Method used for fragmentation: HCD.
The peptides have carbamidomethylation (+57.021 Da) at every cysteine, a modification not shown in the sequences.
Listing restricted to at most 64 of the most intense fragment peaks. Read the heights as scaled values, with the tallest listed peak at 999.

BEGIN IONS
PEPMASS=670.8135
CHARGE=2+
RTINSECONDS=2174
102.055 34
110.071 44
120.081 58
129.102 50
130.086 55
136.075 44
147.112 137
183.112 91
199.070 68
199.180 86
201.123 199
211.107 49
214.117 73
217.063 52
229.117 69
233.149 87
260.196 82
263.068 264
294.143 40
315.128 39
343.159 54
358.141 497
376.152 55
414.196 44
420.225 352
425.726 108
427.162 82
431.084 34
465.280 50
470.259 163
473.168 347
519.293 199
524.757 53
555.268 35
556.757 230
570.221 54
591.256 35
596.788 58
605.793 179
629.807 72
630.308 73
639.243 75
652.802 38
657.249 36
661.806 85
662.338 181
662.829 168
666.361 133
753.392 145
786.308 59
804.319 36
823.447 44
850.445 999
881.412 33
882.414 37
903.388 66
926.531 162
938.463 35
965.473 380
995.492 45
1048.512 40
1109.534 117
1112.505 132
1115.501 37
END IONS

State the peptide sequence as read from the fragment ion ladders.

The precursor ion (m/z 670.8135, charge 2+) has a neutral mass of 1339.612 Da.

y fragments, read from the C-terminus, starting with one water and one proton (19.018):
y1 147.112: +128.094 = K
y2 260.196: +113.084 = L/I
y3 420.225: +160.029 = C(+57.02)
y4 519.293: +99.068 = V
y5 666.361: +147.068 = F
y6 753.392: +87.031 = S
y7 850.445: +97.053 = P
y8 965.473: +115.028 = D
y9 1112.505: +147.032 = M(+15.99)
From the final y ion to the whole peptide (MH+): 228.11 = a gap that may be D + L/I, or E + V (this step gives no order)

Start at 1.007 (a proton) and follow the b series from the N-terminus:
b2 229.117: +228.110 = a gap that may be D + L/I, or E + V, or M + P (this step gives no order)
b3 376.152: +147.035 = M(+15.99)

That gives <228.110>M[Oxidation]DPSFVCLK; these steps do not settle the rest. I and L are not distinguished.

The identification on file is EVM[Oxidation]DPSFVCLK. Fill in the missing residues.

EV weighs 228.111, for the gap of 228.110.
Its calculated mass is 1339.615 Da, and the precursor gives 1339.612.

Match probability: 0.99
Peak annotations: 147.112 (y(1)), 260.196 (y(2)), 420.225 (y(3)), 519.293 (y(4)), 666.361 (y(5)), 753.392 (y(6)), 850.445 (y(7)), 425.726 (y(7)++), 965.473 (y(8)), 1112.505 (y(9)), 556.757 (y(9)++), 229.117 (b(2)), 376.152 (b(3)), 129.102 (y(1)-H2O), 130.086 (y(1)-NH3), 1048.512 (y(9)-CH4SO), 524.757 (y(9)-CH4SO++), 211.107 (b(2)-H2O), 358.141 (b(3)-H2O), 473.168 (b(4)-H2O), 570.221 (b(5)-H2O), 657.249 (b(6)-H2O), 804.319 (b(7)-H2O), 903.388 (b(8)-H2O), 102.055 (a(1)), 201.123 (a(2)), 661.806 (precursor-H2O++), 263.068 (internal-M[Oxidation]D), 591.256 (internal-PSFVC), 120.081 (imm. F)
Likely co-fragmented peptide: VNEAPIFVPPEK (2+, m/z 670.36): 214.117 (b(2)), 343.159 (b(3)), 414.196 (b(4)), 470.259 (y(4)), 926.531 (y(8))